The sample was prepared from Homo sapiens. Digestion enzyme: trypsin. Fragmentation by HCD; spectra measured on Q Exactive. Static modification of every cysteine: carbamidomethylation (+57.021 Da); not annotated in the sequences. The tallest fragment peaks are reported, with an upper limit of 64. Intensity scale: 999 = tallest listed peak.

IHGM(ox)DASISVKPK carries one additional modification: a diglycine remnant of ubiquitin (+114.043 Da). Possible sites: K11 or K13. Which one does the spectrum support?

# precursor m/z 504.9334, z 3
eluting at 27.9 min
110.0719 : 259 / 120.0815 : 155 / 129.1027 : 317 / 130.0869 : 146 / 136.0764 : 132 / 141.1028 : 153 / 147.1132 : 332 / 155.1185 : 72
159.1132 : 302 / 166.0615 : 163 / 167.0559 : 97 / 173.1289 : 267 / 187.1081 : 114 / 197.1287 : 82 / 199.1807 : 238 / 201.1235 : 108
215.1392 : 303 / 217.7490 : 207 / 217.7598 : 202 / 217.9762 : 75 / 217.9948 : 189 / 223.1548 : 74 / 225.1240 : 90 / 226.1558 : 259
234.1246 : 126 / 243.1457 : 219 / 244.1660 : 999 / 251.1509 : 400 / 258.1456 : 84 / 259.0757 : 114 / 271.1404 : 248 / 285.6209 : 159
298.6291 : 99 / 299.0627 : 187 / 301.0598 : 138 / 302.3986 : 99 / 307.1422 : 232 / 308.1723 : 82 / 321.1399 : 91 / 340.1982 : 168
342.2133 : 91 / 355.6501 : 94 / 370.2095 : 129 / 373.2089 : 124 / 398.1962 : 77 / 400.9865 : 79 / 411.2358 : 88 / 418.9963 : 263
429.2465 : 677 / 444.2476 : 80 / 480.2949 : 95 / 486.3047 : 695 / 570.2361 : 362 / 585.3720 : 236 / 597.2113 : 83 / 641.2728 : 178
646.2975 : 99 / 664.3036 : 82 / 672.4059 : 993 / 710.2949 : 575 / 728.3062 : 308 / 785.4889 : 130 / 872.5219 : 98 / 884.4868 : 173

The answer is K11, corresponding to IHGM(ox)DASISVK(gg)PK. y1 at 147.1132 and y2 at 244.1660: consistent with K11, not with K13.

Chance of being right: 99%
Peak assignments: immonium H (110.0719); y1-H2O (129.1027); y1-NH3 (130.0869); y1 (147.1132); internal SV-CO (159.1132); internal SI-CO (173.1289); internal SV (187.1081); internal SI (201.1235); a2 (223.1548); y2-H2O (226.1558); y2 (244.1660); b2 (251.1509); b5^2 (285.6209); b3 (308.1723); b6^2 (321.1399); internal K(gg)P (340.1982); internal VK(gg) (342.2133); b7-H2O^2 (355.6501); internal SVK(gg)-H2O (411.2358); internal SVK(gg) (429.2465); y3 (486.3047); b5 (570.2361); y4 (585.3720); b6 (641.2728); b7-CH4SO (664.3036); y5 (672.4059); b7-H2O (710.2949); b7 (728.3062); y6 (785.4889); y7 (872.5219)